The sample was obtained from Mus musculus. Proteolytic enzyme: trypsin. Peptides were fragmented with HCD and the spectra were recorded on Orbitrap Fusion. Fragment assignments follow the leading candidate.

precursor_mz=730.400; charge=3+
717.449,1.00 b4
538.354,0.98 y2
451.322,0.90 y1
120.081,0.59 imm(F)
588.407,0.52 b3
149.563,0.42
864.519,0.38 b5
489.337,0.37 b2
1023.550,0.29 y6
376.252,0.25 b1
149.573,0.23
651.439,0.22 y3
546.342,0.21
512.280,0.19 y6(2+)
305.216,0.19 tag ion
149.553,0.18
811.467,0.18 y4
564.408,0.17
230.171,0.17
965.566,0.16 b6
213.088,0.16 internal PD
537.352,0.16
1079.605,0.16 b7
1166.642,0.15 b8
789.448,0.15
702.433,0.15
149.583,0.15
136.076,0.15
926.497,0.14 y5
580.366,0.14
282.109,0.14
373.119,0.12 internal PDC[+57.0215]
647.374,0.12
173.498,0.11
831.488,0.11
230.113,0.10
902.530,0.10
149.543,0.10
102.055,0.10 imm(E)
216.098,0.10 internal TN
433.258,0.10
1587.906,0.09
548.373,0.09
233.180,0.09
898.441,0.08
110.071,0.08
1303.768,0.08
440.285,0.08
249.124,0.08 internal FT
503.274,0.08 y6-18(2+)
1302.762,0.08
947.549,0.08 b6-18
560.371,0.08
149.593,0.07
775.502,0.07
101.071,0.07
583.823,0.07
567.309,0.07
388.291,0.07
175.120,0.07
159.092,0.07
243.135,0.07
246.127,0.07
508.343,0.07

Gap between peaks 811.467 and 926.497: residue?
Delta = 115.030; match: aspartate (D) (residue mass 115.027).

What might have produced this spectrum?
[+304.2071]-ALVEFTNSPDC[+57.0215]LSK[+304.2071], firm

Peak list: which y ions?
y1, y2, y3, y4, y5 and y6.

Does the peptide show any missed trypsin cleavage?
The peptide contains none.